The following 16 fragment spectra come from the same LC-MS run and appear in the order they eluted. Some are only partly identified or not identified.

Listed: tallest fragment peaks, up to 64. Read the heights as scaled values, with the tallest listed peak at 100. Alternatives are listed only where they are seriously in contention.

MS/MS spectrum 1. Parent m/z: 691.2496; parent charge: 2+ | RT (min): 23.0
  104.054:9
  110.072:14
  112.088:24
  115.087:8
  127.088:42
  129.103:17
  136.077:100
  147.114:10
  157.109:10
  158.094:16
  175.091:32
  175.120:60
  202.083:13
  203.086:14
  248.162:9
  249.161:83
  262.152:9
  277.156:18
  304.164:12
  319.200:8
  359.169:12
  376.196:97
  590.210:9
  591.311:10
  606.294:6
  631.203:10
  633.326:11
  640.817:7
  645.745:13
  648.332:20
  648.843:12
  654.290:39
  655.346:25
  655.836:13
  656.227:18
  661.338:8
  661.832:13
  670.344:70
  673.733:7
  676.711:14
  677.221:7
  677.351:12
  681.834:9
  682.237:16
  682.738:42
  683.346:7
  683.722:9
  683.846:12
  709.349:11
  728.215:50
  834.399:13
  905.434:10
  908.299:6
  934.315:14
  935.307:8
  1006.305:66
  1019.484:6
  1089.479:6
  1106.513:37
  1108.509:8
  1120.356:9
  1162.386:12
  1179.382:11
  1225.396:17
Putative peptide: AMNNC[Carbamidomethyl]DYDNSR, carrying a sodium ion in place of a proton (+21.982 Da) at an undetermined site (confidence 90%)
Neutral mass: 1380.485 Da
Peak labels: 104.054 (imm M), 112.088 (imm R-NH3), 136.077 (imm Y), 157.109 (y1-H2O), 158.094 (y1-NH3), 175.091 (a2), 175.120 (y1), 202.083 (int(NS)), 203.086 (b2), 262.152 (y2), 359.169 (y3-NH3), 376.196 (y3), 590.210 (y9 2+), 654.290 (y5), 682.738 (precursor-NH3 2+), 728.215 (b6), 1006.305 (b8), 1120.356 (b9), 1162.386 (y9-NH3)

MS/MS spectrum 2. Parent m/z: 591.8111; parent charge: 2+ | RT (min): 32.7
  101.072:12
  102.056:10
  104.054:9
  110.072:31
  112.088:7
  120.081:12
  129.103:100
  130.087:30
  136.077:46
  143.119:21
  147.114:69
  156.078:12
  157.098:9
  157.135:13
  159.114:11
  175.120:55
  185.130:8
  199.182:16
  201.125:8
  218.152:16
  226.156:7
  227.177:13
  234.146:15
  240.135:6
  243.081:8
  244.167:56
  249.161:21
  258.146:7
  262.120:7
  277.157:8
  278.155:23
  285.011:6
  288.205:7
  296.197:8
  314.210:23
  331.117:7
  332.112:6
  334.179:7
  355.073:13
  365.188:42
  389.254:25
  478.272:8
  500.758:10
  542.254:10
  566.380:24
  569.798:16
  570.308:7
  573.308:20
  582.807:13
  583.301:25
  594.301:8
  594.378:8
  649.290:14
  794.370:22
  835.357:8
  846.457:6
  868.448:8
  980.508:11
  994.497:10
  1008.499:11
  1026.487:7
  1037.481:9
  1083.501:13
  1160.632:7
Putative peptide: KGETLQDTIR and a sodium ion in place of a proton (+21.982 Da), position not fixed by the fragments (confidence 40%)
Neutral mass: 1181.608 Da
Peak labels: 101.072 (imm Q), 102.056 (imm E), 112.088 (imm R-NH3), 175.120 (y1), 288.205 (y2), 389.254 (y3), 582.807 (precursor-H2O 2+), 583.301 (precursor-NH3 2+), 794.370 (b7), 868.448 (y7), 980.508 (a9), 1008.499 (b9)

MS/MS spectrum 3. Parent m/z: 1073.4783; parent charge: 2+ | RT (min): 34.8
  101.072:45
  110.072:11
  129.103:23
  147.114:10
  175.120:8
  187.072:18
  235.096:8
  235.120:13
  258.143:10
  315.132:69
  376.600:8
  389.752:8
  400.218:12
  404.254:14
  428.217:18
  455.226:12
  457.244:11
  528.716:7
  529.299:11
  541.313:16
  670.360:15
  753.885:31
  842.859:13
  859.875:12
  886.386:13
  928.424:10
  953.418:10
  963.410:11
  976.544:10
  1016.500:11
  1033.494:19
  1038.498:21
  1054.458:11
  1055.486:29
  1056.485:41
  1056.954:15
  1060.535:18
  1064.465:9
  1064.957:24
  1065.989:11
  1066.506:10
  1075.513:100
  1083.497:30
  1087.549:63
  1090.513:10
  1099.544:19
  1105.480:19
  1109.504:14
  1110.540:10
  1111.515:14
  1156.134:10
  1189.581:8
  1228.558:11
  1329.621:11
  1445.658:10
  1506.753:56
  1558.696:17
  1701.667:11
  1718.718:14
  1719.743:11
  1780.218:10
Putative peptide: ADQLC[Carbamidomethyl]NDTENSLN[Deamidated]EHKEK (confidence 75%); alternatively ADQLC[Carbamidomethyl]NDTEN[Deamidated]SLNEHKEK (confidence 20%)
Neutral mass: 2144.942 Da
Peak labels under the best match: 101.072 (imm Q), 110.072 (imm H), 129.103 (y1-H2O), 147.114 (y1), 187.072 (b2), 258.143 (y2-H2O), 315.132 (b3), 404.254 (y3), 428.217 (b4), 541.313 (y4), 670.360 (y5), 859.875 (y14 2+), 1064.465 (precursor-H2O 2+), 1064.957 (precursor-NH3 2+), 1099.544 (y9), 1329.621 (y11), 1558.696 (y13), 1718.718 (y14)

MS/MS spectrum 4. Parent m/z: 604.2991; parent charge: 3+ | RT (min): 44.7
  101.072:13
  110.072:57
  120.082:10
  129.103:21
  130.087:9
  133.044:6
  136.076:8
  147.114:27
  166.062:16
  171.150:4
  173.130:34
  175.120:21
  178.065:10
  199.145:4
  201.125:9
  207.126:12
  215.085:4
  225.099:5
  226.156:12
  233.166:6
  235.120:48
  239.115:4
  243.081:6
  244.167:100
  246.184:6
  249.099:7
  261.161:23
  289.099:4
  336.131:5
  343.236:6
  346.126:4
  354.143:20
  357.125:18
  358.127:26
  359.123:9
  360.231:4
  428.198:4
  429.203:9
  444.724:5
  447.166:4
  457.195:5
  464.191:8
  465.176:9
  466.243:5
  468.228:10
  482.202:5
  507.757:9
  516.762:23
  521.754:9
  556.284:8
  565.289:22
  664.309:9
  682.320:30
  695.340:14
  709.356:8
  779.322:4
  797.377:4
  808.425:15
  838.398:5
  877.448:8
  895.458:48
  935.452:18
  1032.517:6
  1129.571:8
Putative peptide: SLQHTDPHSLEYVER (confidence 75%)
Neutral mass: 1809.875 Da
Peak labels: 101.072 (imm Q), 110.072 (imm H), 136.076 (imm Y), 173.130 (a2), 175.120 (y1), 201.125 (b2), 336.131 (int(HTD-H2O)), 354.143 (int(HTD)), 466.243 (b4), 482.202 (int(QHTD)), 507.757 (y8-H2O 2+), 516.762 (y8 2+), 556.284 (y9-H2O 2+), 565.289 (y9 2+), 664.309 (b6-H2O), 682.320 (b6), 695.340 (y5), 797.377 (y13-NH3 2+), 808.425 (y6), 877.448 (y7-H2O), 895.458 (y7), 1032.517 (y8), 1129.571 (y9)

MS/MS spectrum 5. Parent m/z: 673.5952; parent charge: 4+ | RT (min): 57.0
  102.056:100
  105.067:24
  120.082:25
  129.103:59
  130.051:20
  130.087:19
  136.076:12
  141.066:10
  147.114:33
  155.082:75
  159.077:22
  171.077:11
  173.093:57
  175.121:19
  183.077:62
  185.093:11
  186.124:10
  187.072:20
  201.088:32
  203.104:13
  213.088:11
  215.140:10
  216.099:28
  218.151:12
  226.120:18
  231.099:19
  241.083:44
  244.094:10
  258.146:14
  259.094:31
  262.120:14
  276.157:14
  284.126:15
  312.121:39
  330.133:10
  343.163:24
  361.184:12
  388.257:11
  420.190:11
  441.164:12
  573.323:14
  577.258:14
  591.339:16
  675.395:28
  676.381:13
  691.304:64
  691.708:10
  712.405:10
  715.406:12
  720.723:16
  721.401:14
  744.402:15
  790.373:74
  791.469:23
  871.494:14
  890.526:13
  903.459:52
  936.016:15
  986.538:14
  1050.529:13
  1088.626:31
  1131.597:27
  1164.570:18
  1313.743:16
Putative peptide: EAEEASTTEDGKKPQPTVSLTTLEK selected as M+2 (confidence 99%)
Neutral mass: 2690.352 Da (M+2 peak)
Peak labels: 102.056 (a1), 129.103 (y1-H2O), 130.087 (y1-NH3), 147.114 (y1), 173.093 (a2), 183.077 (b2-H2O), 201.088 (b2), 258.146 (y2-H2O), 276.157 (y2), 312.121 (b3-H2O), 330.133 (b3), 441.164 (b4-H2O), 573.323 (y5-H2O), 591.339 (y5), 691.708 (y19 3+), 720.723 (y20 3+), 744.402 (y21 3+), 871.494 (y16 2+), 890.526 (y8), 936.016 (y17 2+), 986.538 (y18 2+), 1088.626 (y10), 1313.743 (y12)

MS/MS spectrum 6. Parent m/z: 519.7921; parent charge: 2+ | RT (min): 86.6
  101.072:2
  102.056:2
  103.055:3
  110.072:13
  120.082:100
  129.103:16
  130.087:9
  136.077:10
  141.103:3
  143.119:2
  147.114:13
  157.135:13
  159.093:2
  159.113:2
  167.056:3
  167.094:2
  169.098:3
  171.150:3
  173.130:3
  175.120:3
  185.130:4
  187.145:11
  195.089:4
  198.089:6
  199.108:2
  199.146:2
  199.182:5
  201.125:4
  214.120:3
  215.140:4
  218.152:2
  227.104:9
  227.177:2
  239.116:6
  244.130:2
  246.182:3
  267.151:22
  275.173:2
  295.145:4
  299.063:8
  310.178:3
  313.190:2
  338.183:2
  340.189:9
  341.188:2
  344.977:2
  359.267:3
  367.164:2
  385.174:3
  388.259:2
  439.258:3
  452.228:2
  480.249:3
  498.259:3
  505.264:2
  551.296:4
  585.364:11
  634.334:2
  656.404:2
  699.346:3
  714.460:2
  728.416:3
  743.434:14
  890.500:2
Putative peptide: FFSAPELVK selected as M+1 (confidence 99%)
Neutral mass: 1037.570 Da (M+1 peak)
Peak labels: 102.056 (imm E), 120.082 (imm F), 129.103 (y1-H2O), 130.087 (y1-NH3), 141.103 (int(AP-CO)), 147.114 (y1), 169.098 (int(AP)), 199.108 (int(PE-CO)), 227.104 (int(PE)), 246.182 (y2), 267.151 (a2), 295.145 (b2), 340.189 (int(PEL)), 359.267 (y3), 385.174 (int(SAPE)), 439.258 (int(PELV)), 585.364 (y5), 656.404 (y6), 743.434 (y7), 890.500 (y8)

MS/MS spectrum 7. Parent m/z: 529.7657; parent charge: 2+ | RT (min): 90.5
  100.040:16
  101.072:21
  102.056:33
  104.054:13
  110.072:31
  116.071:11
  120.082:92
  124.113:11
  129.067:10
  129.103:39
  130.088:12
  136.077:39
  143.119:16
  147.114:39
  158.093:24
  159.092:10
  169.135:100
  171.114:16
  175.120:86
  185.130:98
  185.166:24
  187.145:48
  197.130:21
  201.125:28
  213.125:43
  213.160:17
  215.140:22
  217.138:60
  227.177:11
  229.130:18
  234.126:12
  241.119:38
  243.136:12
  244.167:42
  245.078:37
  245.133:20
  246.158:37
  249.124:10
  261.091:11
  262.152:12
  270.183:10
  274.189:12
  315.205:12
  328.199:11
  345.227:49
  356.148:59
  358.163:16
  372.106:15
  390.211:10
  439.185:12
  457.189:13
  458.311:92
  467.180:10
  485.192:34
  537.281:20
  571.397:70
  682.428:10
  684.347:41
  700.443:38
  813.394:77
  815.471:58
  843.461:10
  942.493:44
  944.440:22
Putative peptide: LMEFFQSR selected as M+1 (confidence 99%)
Neutral mass: 1057.517 Da (M+1 peak)
Peak labels: 101.072 (imm Q), 102.056 (imm E), 104.054 (imm M), 120.082 (imm F), 158.093 (y1-NH3), 175.120 (y1), 217.138 (a2), 245.133 (b2), 262.152 (y2), 390.211 (y3), 537.281 (y4), 684.347 (y5), 813.394 (y6), 944.440 (y7)

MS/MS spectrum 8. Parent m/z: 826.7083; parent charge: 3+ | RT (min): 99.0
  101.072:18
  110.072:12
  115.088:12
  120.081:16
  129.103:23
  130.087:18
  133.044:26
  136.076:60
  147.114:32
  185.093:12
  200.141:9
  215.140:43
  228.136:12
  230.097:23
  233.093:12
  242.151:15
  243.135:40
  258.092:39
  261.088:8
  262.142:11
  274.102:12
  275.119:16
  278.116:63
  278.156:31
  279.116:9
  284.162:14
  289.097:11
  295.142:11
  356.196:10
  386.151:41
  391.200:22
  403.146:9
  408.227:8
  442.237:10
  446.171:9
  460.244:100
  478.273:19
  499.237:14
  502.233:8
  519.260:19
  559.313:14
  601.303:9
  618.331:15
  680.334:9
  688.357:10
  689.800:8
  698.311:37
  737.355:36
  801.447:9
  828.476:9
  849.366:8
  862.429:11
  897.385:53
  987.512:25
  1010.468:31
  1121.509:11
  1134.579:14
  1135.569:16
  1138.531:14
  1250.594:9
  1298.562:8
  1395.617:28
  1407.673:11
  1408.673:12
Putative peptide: YNLQVC[Carbamidomethyl]TTTPC[Carbamidomethyl]QLC[Carbamidomethyl]GSDSIMK selected as M+2 (confidence 99%)
Neutral mass: 2477.103 Da (M+2 peak)
Peak labels: 101.072 (imm Q), 129.103 (y1-H2O), 130.087 (y1-NH3), 133.044 (imm C(cam)), 136.076 (imm Y), 147.114 (y1), 200.141 (int(NL-CO)), 228.136 (int(NL)), 230.097 (int(PC[Carbamidomethyl]-CO)), 242.151 (int(LQ)), 258.092 (int(PC[Carbamidomethyl])), 261.088 (b2-NH3), 278.116 (b2), 278.156 (y2), 289.097 (int(C[Carbamidomethyl]Q)), 356.196 (int(NLQ)), 386.151 (int(PC[Carbamidomethyl]Q)), 391.200 (b3), 478.273 (y4), 499.237 (int(PC[Carbamidomethyl]QL)), 502.233 (b4-NH3), 519.260 (b4), 601.303 (b5-NH3), 618.331 (b5), 680.334 (y6), 689.800 (y12-NH3 2+), 698.311 (y12 2+), 737.355 (y7), 897.385 (y8), 1010.468 (y9), 1121.509 (y10-NH3), 1138.531 (y10), 1298.562 (y11), 1395.617 (y12)

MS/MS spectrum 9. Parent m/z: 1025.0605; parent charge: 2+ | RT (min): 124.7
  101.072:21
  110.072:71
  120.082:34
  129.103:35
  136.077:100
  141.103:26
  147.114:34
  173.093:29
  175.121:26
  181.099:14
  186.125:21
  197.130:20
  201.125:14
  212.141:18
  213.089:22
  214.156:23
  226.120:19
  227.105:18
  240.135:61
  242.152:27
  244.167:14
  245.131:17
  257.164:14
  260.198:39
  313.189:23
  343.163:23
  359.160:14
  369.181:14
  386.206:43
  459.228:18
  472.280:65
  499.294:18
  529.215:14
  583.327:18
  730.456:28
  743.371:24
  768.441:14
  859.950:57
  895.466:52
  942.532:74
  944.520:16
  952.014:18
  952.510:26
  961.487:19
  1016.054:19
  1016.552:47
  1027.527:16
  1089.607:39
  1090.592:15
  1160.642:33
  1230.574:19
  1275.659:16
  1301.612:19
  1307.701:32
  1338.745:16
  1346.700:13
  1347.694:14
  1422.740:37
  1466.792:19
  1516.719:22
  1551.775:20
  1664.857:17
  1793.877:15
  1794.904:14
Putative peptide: QLAYLIAHEWTHLPDIK selected as M+1 (confidence 55%)
Neutral mass: 2048.106 Da (M+1 peak)
Peak labels: 101.072 (a1), 110.072 (imm H), 129.103 (y1-H2O), 136.077 (imm Y), 147.114 (y1), 214.156 (a2), 242.152 (b2), 260.198 (y2), 313.189 (b3), 459.228 (b4-NH3), 472.280 (y4), 859.950 (y14-NH3 2+), 895.466 (y15-NH3 2+), 952.014 (y16-NH3 2+), 952.510 (y16-NH3 2+ isotope), 1016.054 (precursor-NH3 2+), 1016.552 (precursor-NH3 2+ isotope), 1275.659 (y10), 1346.700 (y11), 1347.694 (y11 isotope)

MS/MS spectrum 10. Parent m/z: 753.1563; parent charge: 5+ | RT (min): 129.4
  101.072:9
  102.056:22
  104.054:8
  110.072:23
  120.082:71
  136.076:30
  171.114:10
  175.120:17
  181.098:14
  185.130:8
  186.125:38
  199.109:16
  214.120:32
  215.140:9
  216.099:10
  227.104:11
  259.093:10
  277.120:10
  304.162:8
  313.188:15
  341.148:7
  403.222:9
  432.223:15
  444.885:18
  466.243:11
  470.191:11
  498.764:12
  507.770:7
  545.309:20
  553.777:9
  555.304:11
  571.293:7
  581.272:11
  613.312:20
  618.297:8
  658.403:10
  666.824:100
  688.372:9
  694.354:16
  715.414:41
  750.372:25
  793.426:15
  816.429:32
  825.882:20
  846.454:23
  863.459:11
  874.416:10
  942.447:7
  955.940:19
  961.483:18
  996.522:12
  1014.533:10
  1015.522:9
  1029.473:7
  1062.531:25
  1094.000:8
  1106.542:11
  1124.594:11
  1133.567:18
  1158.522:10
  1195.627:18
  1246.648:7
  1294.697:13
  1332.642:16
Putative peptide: TNLDHLVTFGDANHDPYFEEIPENELHFYQR selected as M+1 (confidence 99%)
Neutral mass: 3760.745 Da (M+1 peak)
Peak labels: 101.072 (imm Q), 102.056 (imm E), 110.072 (imm H), 120.082 (imm F), 136.076 (imm Y), 175.120 (y1), 199.109 (int(PE-CO)), 216.099 (b2), 227.104 (int(PE)), 259.093 (int(EE)), 277.120 (int(FE)), 341.148 (int(PEN)), 444.885 (y10 3+), 466.243 (y3), 470.191 (int(PENE)), 553.777 (y8 2+), 581.272 (b5), 613.312 (y4), 618.297 (y9 2+), 666.824 (y10 2+), 694.354 (b6), 750.372 (y5), 793.426 (b7), 825.882 (b15 2+), 863.459 (y6), 874.416 (b16 2+), 955.940 (b17 2+), 1029.473 (b18 2+), 1094.000 (b19 2+), 1106.542 (y8), 1158.522 (b20 2+), 1332.642 (y10)

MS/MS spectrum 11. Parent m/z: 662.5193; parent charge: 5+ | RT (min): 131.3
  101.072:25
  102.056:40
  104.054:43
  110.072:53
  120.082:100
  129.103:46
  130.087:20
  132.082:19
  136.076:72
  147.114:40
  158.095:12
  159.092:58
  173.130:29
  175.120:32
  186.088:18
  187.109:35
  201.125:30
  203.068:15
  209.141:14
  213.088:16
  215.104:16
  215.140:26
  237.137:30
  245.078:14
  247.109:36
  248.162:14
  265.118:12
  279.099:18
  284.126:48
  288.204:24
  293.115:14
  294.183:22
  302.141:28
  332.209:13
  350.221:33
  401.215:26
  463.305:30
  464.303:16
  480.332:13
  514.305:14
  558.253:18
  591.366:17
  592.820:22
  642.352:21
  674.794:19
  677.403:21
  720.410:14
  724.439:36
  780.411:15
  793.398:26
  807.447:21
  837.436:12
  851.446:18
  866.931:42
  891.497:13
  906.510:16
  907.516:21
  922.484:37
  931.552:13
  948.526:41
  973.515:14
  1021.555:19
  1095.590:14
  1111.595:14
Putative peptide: LSNENLSSMNADWLFSSYHYSHPILPER selected as M+1 (confidence 85%)
Neutral mass: 3307.560 Da (M+1 peak)
Peak labels: 102.056 (imm E), 104.054 (imm M), 110.072 (imm H), 120.082 (imm F), 136.076 (imm Y), 158.095 (y1-NH3), 159.092 (imm W), 173.130 (a2), 175.120 (y1), 201.125 (b2), 401.215 (y3), 514.305 (y4), 558.253 (b5), 724.439 (y6), 793.398 (y13 2+), 866.931 (y14 2+), 948.526 (y8), 1111.595 (y9)

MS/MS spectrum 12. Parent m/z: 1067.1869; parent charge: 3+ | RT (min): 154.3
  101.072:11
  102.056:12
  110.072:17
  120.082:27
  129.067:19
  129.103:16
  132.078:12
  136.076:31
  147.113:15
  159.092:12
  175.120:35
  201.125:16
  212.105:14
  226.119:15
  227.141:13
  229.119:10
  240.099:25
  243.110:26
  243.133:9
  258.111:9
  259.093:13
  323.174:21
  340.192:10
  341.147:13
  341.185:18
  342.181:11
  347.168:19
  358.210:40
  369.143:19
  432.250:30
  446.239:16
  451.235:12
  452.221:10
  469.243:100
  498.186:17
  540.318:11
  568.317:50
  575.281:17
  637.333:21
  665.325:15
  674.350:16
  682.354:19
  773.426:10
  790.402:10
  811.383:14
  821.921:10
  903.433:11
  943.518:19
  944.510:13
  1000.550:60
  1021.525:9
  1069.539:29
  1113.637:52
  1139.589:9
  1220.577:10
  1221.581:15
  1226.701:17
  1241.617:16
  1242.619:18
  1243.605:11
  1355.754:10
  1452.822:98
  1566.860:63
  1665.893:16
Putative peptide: EQEEVVSNDIHMLLFGDPQINGNWPSTK selected as M+2 (confidence 60%)
Neutral mass: 3198.539 Da (M+2 peak)
Peak labels: 101.072 (imm Q), 102.056 (a1), 110.072 (imm H), 120.082 (imm F), 129.103 (y1-H2O), 147.113 (y1), 159.092 (y3-H2O 2+), 240.099 (b2-H2O), 258.111 (b2), 369.143 (b3-H2O), 432.250 (y4), 452.221 (y8 2+), 498.186 (b4-H2O), 903.433 (y8), 1241.617 (y11), 1242.619 (y22 2+)

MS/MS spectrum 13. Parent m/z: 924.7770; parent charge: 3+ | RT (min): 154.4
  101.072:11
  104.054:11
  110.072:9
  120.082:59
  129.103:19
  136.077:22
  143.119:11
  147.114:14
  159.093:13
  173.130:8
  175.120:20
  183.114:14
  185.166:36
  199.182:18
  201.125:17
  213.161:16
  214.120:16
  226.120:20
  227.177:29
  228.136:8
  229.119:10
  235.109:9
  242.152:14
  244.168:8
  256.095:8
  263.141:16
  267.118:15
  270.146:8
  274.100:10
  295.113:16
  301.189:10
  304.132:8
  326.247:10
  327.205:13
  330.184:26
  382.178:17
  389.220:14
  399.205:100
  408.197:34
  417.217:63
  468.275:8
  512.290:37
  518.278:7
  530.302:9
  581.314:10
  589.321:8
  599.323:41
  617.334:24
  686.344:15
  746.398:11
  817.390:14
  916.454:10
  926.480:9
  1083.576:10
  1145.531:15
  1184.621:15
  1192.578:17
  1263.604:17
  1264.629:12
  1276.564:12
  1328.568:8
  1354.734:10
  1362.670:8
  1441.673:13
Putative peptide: LVGGVFSSVASNYDVMNDVMSMGVHR selected as M+1 (confidence 90%)
Neutral mass: 2771.309 Da (M+1 peak)
Peak labels: 104.054 (imm M), 110.072 (imm H), 120.082 (imm F), 136.077 (imm Y), 175.120 (y1), 185.166 (a2), 213.161 (b2), 214.120 (int(VGG)), 327.205 (b4), 468.275 (y4), 686.344 (y6), 817.390 (y7), 916.454 (y8), 1145.531 (y10), 1264.629 (b13-NH3), 1276.564 (y11)

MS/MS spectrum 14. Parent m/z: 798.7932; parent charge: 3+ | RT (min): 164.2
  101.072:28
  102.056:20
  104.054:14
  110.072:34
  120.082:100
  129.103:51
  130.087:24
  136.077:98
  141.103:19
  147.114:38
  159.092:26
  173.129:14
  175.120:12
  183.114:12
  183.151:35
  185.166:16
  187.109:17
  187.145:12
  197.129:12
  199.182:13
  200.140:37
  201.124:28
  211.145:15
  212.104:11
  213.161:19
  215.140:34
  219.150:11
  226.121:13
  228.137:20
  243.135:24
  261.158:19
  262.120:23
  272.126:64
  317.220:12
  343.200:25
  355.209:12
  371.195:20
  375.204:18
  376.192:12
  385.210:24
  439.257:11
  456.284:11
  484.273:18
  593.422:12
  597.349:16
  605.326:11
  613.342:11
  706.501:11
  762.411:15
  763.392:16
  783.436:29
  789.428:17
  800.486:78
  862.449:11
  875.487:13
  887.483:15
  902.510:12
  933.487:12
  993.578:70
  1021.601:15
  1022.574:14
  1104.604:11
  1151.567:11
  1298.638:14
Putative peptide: VGDVIIFNLTSLQPISVIEAHK selected as M+1 (confidence 90%)
Neutral mass: 2393.358 Da (M+1 peak)
Peak labels: 101.072 (imm Q), 102.056 (imm E), 110.072 (imm H), 120.082 (imm F), 129.103 (a2), 130.087 (y1-NH3), 147.114 (y1), 272.126 (b3), 343.200 (a4), 355.209 (y3), 371.195 (b4), 375.204 (int(IFN)), 385.210 (int(GDVI)), 456.284 (a5), 484.273 (b5), 783.436 (y7), 993.578 (y9), 1104.604 (y10-NH3)

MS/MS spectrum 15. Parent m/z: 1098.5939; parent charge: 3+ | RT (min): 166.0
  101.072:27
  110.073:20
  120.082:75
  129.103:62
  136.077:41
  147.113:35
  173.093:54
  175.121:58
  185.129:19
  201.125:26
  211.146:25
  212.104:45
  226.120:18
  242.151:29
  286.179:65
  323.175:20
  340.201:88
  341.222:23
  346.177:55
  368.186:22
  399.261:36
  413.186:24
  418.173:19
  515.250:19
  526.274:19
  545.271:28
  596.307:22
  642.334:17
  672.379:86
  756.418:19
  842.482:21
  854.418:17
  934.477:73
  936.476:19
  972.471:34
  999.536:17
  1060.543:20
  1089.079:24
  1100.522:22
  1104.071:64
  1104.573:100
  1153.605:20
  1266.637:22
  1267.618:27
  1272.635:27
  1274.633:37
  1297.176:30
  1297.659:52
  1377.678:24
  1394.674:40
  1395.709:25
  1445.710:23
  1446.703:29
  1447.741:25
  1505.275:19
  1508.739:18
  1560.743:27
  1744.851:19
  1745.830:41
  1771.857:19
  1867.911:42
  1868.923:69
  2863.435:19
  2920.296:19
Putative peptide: TAILSTISSLVPNKPPLDYAFEIENFKER selected as M+1 (confidence 90%)
Neutral mass: 3292.760 Da (M+1 peak)
Peak labels: 120.082 (imm F), 136.077 (imm Y), 173.093 (b2), 175.121 (y1), 286.179 (b3), 340.201 (int(PNK)), 399.261 (b4), 934.477 (y15 2+), 1104.071 (y18 2+), 1104.573 (y18 2+ isotope), 1153.605 (y19 2+), 1297.176 (y22 2+), 1395.709 (y24-NH3 2+), 1445.710 (y11), 1446.703 (y11 isotope), 1447.741 (y25 2+), 1560.743 (y12), 1867.911 (y15), 1868.923 (y15 isotope)

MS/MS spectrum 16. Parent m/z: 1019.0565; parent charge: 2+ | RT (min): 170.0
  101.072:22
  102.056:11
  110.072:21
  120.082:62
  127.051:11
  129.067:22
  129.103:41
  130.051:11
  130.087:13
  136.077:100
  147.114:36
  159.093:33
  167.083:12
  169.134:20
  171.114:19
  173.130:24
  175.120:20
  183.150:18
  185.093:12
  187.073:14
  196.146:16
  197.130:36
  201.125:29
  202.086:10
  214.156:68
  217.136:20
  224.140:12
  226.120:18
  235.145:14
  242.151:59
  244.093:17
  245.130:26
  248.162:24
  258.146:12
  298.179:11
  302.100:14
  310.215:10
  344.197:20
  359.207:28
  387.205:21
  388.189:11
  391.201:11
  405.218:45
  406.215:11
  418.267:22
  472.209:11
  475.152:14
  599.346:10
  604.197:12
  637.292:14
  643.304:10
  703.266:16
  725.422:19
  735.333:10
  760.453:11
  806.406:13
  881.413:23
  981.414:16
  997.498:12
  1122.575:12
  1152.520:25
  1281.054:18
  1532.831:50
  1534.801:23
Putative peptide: QIYVPSLLQISNEAFWK selected as M+1 (confidence 65%)
Neutral mass: 2036.098 Da (M+1 peak)
Peak labels: 101.072 (a1), 102.056 (imm E), 120.082 (imm F), 129.103 (y1-H2O), 130.087 (y1-NH3), 136.077 (imm Y), 147.114 (y1), 159.093 (imm W), 167.083 (int(PS-H2O)), 169.134 (int(VP-CO)), 173.130 (int(SL-CO)), 185.093 (int(PS)), 197.130 (int(VP)), 201.125 (int(SL)), 202.086 (int(SN)), 214.156 (a2), 224.140 (b2-H2O), 242.151 (b2), 244.093 (int(NE)), 298.179 (int(PSL)), 387.205 (b3-H2O), 388.189 (b3-NH3), 405.218 (b3), 881.413 (y7), 1122.575 (y9), 1532.831 (y13)

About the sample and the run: Sample from Candida albicans. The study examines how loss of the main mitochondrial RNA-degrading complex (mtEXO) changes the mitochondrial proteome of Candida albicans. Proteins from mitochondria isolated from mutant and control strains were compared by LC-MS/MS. Sample details: material: isolated mitochondria; extract: FASP trypsin digest. Digestion protease: trypsin. Peptides were fragmented with HCD and the spectra were recorded on LTQ Orbitrap Elite.